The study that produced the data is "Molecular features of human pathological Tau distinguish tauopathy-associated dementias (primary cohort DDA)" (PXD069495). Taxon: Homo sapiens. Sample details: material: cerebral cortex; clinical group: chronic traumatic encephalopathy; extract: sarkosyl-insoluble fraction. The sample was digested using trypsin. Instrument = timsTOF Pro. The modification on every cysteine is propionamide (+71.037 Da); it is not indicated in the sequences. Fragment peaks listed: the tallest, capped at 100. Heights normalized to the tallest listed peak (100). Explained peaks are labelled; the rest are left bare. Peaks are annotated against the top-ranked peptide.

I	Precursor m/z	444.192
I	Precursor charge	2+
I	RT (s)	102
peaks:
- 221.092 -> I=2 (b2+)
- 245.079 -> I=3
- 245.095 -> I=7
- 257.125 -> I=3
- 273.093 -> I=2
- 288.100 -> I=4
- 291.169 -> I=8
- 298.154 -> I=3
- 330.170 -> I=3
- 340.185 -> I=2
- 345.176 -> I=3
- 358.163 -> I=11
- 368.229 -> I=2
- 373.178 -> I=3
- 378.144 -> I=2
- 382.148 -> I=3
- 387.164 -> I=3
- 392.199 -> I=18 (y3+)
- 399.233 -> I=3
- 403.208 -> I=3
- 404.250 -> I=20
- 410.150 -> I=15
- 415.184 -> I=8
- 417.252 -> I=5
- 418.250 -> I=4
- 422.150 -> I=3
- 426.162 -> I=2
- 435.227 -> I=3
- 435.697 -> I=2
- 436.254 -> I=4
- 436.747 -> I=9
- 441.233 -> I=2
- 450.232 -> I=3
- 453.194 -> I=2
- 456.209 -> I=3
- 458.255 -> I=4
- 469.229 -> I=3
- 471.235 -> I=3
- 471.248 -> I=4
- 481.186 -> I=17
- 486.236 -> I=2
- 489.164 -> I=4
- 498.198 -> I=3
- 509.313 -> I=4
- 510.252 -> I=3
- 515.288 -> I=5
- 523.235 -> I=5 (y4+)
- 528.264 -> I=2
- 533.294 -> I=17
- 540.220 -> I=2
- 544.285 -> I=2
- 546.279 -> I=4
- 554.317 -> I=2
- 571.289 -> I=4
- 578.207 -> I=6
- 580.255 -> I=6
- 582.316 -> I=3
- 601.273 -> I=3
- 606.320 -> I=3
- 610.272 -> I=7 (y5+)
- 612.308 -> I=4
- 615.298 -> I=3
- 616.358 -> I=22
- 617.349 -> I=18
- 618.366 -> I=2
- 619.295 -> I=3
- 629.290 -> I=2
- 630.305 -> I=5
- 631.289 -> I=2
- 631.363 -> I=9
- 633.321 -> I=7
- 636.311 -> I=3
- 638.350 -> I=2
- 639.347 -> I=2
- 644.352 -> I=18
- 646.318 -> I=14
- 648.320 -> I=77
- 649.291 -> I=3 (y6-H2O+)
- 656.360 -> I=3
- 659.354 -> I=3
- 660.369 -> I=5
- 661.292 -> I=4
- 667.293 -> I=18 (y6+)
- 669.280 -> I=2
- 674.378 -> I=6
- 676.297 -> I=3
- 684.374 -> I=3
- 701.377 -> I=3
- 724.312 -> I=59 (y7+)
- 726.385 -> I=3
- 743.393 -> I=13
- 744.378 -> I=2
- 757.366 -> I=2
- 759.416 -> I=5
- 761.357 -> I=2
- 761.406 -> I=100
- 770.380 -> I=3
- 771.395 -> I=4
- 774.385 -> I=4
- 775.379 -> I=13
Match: YGGSMCAK
How sure: 80%
Measured neutral mass: 886.369 Da